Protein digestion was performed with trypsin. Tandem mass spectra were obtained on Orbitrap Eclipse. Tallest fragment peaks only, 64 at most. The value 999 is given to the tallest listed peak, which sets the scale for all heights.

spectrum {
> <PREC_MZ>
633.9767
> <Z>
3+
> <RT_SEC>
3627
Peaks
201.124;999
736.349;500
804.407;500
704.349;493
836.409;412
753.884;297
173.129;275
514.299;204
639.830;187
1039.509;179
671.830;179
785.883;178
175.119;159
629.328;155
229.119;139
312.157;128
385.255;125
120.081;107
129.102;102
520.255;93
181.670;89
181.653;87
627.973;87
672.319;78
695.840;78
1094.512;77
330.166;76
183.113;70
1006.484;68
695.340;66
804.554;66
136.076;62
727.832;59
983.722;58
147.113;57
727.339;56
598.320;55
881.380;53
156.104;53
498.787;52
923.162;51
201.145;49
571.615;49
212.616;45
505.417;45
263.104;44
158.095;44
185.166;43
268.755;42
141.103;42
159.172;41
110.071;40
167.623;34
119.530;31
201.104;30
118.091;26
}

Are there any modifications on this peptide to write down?
Yes: oxidation on M6.

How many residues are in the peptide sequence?
The peptide has 16 residues.

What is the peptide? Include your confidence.
DITVEM(ox)RPPTDDEPIR (0.99)

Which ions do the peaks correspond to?
y1-NH3	158.095
y1	175.119
a2	201.124
b2	229.119
b3-H2O	312.157
b3	330.166
y3	385.255
y4	514.299
y9 2+	520.255
parent-H2O 3+	627.973
y5	629.328
y11-CH4SO 2+	639.830
y11 2+	671.830
y12-CH4SO 2+	704.349
y12-NH3 2+	727.832
y12 2+	736.349
y13-CH4SO 2+	753.884
y13 2+	785.883
y14-CH4SO 2+	804.407
y14 2+	836.409
y9	1039.509

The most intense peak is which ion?
The ion observed at m/z 201.124 is a2. It represents the first 2 residues (DI), charge 1+, minus CO.

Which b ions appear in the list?
b2 and b3.